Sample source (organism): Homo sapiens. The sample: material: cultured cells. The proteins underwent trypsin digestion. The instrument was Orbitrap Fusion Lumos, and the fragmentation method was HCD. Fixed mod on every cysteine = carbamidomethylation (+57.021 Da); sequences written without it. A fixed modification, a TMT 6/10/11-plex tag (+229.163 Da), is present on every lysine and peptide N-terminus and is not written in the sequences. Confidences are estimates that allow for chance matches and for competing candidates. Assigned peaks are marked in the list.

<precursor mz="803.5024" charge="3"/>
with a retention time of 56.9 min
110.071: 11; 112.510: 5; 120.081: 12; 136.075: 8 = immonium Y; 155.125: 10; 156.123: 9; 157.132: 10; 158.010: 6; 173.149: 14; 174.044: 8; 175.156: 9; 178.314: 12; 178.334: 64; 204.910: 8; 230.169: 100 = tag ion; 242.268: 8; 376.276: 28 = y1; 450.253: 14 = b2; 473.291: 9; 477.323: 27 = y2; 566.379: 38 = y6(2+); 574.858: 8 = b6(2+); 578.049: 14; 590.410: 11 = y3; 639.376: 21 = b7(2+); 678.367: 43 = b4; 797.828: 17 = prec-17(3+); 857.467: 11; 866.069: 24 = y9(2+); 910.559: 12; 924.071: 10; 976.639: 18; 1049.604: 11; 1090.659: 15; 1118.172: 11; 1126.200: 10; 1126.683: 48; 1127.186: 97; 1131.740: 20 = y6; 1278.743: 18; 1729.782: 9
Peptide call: GYLDKLEPSKITK - 0.99
Mods: only the fixed ones | Calculated mass: 2407.4862 Da | Error: -0.3 ppm | Share of listed intensity explained: 43% | Bonds covered: 7 of 12 | From protein: ATP synthase F(1) complex subunit alpha, mitochondrial (ATP5F1A, P25705) | Taxon: Homo sapiens | Order taken from the database: G1-Y2, L3-D4, K5-L6, P8-K10